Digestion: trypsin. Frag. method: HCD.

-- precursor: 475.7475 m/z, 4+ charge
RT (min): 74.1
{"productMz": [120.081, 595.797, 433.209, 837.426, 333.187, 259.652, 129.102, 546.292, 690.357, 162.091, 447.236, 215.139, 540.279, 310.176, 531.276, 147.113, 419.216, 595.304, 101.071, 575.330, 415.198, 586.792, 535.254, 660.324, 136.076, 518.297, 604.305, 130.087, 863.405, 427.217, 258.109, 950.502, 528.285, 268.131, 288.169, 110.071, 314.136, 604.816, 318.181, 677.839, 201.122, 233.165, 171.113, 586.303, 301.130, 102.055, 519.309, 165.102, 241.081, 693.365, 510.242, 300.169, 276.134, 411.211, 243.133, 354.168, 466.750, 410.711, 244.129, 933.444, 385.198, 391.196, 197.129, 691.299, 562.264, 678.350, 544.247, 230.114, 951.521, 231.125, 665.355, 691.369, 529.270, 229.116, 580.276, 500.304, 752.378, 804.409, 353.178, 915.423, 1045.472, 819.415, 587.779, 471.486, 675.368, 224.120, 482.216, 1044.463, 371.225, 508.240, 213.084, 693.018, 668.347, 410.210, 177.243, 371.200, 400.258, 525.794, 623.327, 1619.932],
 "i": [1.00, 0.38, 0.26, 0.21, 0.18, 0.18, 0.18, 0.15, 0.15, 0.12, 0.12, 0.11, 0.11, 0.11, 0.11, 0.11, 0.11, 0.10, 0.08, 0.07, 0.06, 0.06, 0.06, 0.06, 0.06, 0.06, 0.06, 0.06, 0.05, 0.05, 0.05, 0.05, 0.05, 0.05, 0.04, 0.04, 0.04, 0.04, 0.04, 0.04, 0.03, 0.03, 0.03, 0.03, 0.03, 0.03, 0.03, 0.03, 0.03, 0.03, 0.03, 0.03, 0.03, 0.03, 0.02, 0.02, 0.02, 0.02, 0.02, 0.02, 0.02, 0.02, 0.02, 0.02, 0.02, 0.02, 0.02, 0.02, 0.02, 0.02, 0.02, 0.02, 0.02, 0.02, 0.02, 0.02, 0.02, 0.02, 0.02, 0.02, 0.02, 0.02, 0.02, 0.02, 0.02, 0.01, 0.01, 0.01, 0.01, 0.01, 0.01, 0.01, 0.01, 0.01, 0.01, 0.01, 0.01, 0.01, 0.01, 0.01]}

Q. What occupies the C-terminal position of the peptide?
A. Lysine, symbol K.

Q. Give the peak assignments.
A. 101.071 (imm. Q), 102.055 (imm. E), 110.071 (imm. H), 120.081 (imm. F), 129.102 (y1-H2O), 130.087 (y1-NH3), 136.076 (imm. Y), 147.113 (y1), 162.091 (a1), 201.122 (internal DI-CO), 215.139 (internal EI-CO), 224.120 (y3²⁺), 229.116 (internal DI), 230.114 (internal QE-CO), 243.133 (internal EI), 244.129 (internal KD), 258.109 (internal QE), 276.134 (internal FQ), 288.169 (y4²⁺), 300.169 (b2-H2O), 301.130 (internal HY), 310.176 (y2), 318.181 (b2), 391.196 (internal FDK), 410.210 (y6-H2O²⁺), 411.211 (b6²⁺), 415.198 (b3-H2O), 419.216 (y6²⁺), 433.209 (b3), 447.236 (y3), 466.750 (y7-H2O²⁺), 471.486 (prec-NH3⁴⁺), 518.297 (a4), 528.285 (b4-H2O), 529.270 (b4-NH3), 531.276 (y8-H2O²⁺), 540.279 (y8²⁺), 546.292 (b4), 575.330 (y4), 595.304 (y9-H2O²⁺), 595.797 (y9-NH3²⁺), 604.305 (y9²⁺), 677.839 (y10²⁺), 690.357 (y5), 693.365 (b5), 819.415 (y6-H2O), 837.426 (y6), 933.444 (b7-NH3), 950.502 (y7)

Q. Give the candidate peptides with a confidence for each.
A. [Acetyl]-FKDIFQEIFDKHYK (prob. 0.99)

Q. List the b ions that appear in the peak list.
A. b2, b3, b4, b5 and b6.

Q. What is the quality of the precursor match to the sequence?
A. The m/z should be 475.7464 in theory, so the error is +2.2 ppm.